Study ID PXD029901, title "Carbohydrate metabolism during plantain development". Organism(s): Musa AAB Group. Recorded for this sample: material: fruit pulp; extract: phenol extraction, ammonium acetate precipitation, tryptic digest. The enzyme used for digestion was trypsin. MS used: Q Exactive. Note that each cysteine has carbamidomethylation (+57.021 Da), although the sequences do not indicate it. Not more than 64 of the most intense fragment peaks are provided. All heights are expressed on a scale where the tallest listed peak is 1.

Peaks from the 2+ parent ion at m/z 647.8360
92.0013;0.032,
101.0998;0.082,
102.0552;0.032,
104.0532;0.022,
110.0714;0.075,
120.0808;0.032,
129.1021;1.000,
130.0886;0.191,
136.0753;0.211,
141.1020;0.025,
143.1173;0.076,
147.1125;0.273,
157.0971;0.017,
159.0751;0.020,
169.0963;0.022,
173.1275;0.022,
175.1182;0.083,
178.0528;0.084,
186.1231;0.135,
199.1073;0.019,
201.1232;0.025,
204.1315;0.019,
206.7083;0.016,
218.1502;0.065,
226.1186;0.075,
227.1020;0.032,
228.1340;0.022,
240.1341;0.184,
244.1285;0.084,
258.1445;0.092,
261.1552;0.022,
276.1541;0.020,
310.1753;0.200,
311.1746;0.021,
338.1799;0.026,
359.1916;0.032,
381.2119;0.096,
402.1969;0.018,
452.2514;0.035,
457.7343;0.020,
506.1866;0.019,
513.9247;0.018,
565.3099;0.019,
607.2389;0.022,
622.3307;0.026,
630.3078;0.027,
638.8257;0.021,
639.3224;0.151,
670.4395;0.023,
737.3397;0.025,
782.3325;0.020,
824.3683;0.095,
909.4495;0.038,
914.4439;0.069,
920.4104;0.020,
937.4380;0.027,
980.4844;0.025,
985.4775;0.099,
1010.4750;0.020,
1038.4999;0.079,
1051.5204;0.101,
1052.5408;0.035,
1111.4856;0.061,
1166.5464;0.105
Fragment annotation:
ion	m/z
y1	147.1125
y2	310.1753
y3	381.2119
y4	452.2514
y8	909.4495
y11	1166.5464
b2	244.1285
b9	914.4439
b9++	457.7343
b10	985.4775
y1-H2O	129.1021
y1-NH3	130.0886
b2-H2O	226.1186
b2-NH3	227.1020
precursor-H2O++	638.8257
precursor-NH3++	639.3224
E immonium	102.0552
Y immonium	136.0753
Peptide: KDAAENTLAAYK
Chance of being right: 99%
Chemical formula: C56H91N15O20 | Matched intensity: 58% | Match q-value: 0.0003 | Protein: (wild Malaysian banana) hypothetical protein (GSMUA_327150.1, A0A804KZZ4) | Neutral mass: 1293.657 Da